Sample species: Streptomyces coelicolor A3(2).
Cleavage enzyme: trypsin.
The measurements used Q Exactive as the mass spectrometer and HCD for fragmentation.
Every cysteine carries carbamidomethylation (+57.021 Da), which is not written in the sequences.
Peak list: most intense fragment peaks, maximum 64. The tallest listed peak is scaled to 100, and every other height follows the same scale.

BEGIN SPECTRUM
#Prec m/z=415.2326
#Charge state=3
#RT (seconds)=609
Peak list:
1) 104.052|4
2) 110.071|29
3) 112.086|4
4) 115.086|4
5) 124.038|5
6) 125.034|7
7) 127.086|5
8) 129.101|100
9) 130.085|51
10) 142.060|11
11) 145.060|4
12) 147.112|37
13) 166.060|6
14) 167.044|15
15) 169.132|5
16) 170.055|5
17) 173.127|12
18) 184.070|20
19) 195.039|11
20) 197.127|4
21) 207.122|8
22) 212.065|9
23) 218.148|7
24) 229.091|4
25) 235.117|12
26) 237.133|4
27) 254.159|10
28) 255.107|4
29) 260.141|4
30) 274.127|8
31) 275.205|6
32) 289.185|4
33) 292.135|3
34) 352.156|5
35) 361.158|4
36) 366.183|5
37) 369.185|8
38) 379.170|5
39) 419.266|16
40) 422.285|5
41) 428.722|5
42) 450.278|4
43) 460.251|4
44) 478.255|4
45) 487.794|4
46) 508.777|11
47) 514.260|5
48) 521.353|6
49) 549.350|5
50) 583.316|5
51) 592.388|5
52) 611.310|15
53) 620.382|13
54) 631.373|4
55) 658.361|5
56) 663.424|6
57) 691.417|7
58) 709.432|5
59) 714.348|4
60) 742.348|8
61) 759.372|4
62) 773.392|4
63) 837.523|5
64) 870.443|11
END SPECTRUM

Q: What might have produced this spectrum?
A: DGPHPRPVVAAK
Est. probability: 99%

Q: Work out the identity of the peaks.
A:
| m/z | ion |
|---|---|
| 147.11 | y(1) |
| 218.15 | y(2) |
| 289.19 | y(3) |
| 837.52 | y(8) |
| 419.27 | y(8)++ |
| 487.79 | y(9)++ |
| 428.72 | b(8)++ |
| 478.26 | b(9)++ |
| 129.10 | y(1)-H2O |
| 130.09 | y(1)-NH3 |
| 145.06 | a(2) |
| 450.28 | int PRPV |
| 549.35 | int PRPVV |
| 620.38 | int PRPVVA |
| 110.07 | immonium H |
| 112.09 | immonium R-NH3 |

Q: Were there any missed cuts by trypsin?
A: None were missed.

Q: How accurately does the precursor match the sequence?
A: The calculated m/z is 415.2350, so the error is -5.9 ppm.

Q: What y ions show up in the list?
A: y1, y2, y3, y8 and y9.

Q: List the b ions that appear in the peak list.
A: b8 and b9.